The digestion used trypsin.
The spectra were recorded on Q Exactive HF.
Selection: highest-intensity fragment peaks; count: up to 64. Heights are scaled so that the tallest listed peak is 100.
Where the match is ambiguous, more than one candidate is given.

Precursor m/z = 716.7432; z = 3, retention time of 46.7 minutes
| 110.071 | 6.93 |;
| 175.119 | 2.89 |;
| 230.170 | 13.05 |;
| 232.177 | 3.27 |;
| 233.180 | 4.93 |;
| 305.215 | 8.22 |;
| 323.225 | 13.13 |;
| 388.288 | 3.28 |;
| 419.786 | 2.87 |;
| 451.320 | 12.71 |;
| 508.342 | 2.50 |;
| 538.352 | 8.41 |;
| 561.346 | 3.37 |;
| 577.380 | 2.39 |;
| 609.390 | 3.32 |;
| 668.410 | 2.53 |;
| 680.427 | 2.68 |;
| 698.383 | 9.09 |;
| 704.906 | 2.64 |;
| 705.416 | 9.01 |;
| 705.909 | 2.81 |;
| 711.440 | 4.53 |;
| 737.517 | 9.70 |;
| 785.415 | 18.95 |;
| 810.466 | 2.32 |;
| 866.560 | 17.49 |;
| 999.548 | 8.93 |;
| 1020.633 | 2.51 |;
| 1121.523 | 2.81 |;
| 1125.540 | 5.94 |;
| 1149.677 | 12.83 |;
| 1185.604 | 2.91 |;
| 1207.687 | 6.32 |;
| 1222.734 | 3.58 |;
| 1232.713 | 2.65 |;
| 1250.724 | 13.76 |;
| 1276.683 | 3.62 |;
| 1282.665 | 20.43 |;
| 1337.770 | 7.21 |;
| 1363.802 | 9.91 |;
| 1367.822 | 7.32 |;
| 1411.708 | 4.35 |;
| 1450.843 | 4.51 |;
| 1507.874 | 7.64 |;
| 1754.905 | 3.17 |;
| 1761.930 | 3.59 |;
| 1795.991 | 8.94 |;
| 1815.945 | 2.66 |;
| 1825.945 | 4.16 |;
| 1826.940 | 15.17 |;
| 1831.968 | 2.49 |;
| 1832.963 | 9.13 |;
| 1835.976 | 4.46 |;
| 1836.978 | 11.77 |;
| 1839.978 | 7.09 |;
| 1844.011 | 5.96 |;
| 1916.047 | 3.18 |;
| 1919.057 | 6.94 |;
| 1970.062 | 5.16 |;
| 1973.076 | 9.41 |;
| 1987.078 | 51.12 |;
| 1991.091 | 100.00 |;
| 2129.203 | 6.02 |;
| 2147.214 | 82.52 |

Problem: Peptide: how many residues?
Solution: It has 11 residues.

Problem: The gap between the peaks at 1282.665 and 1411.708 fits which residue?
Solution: The gap amounts to 129.043; the matching residue is glutamate (E) at residue mass 129.043.

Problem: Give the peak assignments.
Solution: whole tag at 305.22, y1+ at 451.32, y2+ at 538.35, y3+ at 698.38, b1+ at 737.52, y4+ at 785.42, b2+ at 866.56, y6+ at 999.55, b4+ at 1020.63, b5+ at 1149.68, y8+ at 1185.60, a6+ at 1222.73, b6-H2O+ at 1232.71, b6+ at 1250.72, y9+ at 1282.67, b7+ at 1363.80, y10+ at 1411.71, b8+ at 1450.84

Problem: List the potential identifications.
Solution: [TMTpro]-K[TMTpro]EPGETLSC[Carbamidomethyl]SK[TMTpro] [0.99]